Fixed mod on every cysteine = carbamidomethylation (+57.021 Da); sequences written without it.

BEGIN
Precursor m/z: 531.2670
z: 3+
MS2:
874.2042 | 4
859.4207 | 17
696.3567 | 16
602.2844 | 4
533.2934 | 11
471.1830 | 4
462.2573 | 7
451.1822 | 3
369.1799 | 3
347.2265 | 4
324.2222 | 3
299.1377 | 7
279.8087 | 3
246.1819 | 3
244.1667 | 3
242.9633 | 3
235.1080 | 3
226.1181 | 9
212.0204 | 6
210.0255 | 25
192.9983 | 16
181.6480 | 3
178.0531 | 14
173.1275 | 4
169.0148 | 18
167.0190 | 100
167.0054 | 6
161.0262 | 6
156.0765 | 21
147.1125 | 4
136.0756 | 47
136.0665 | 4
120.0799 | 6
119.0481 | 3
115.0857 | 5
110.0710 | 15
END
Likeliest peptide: ISSGSSTIYYADTVK, 99%
Calculated monoisotopic mass: 1590.7777 Da | Precursor mass error: +0.9 ppm | Matched intensity: 29% | Cleavages seen: 7 of 14 | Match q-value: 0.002 | Measured neutral mass: 1590.779 Da | Stretches of unproven order: I1-I8
Peaks accounted for: 136.0756 = imm Y | 859.4207 = y7 | 696.3567 = y6 | 533.2934 = y5 | 462.2573 = y4 | 347.2265 = y3 | 147.1125 = y1 | 602.2844 = b7-H2O | 173.1275 = a2 | 451.1822 = internal YADT | 246.1819 = y2

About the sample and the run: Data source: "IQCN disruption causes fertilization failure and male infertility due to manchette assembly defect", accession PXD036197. Species sampled: Mus musculus. The sample: strain: C57BL/6J; material: testis; time: 8 weeks of age; extract: calmodulin immunoprecipitation eluate. Enzyme used for proteolysis: trypsin. The data come from Q Exactive HF. Peaks come from MaxQuant's processed lists, in which most multiply charged fragments are given as 1+.